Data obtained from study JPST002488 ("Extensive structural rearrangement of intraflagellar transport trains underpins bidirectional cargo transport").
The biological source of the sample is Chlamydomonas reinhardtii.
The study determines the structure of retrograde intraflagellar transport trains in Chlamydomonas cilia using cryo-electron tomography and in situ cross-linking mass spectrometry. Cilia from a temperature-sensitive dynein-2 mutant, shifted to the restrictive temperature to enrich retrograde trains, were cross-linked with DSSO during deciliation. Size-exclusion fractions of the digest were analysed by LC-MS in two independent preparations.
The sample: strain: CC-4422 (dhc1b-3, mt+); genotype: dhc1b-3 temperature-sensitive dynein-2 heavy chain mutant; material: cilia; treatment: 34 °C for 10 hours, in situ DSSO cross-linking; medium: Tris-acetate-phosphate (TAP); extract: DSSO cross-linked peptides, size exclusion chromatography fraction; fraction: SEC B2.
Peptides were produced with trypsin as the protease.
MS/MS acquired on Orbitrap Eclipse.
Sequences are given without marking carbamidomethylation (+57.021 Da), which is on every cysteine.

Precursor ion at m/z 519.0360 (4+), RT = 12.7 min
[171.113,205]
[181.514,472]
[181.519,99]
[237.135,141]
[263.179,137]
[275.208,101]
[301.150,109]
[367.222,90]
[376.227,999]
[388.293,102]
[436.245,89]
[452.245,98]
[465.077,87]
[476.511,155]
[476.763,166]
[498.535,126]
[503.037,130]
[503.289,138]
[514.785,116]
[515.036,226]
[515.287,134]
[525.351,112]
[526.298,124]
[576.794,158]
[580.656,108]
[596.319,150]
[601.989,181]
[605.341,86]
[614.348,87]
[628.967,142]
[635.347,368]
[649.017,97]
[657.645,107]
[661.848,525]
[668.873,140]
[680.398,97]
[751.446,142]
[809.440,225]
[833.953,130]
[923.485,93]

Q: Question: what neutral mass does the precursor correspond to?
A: 2072.115 Da. Working: subtract the proton mass 1.00728 from the m/z, then multiply by 4.

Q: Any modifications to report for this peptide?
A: Yes, it carries oxidation on M6.

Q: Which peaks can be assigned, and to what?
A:
  275.208 y2 +KK
  388.293 y3 +L
  525.351 y4 +H
  263.179 y4^2
  751.446 y6 +PE
  376.227 y6^2
  526.298 y9^2 +KGD
  833.953 y15^2
  601.989 y16^3 +H
  476.511 y17^4 +V
  171.113 b2 +AV
  923.485 b9
  661.848 b13^2
  367.222 y6-H2O^2
  503.037 parent-CH4SO^4
  514.785 parent-NH3^4
  237.135 internal-VH
  301.150 internal-KGD
  605.341 internal-PEHLK
  476.763 y17^4+i
  503.289 parent-CH4SO^4+i
  515.036 parent-NH3^4+i
  515.287 parent-NH3^4+2i

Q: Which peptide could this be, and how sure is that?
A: AVVHAM(+15.99)LGQVKGDPEHLKK (very strong)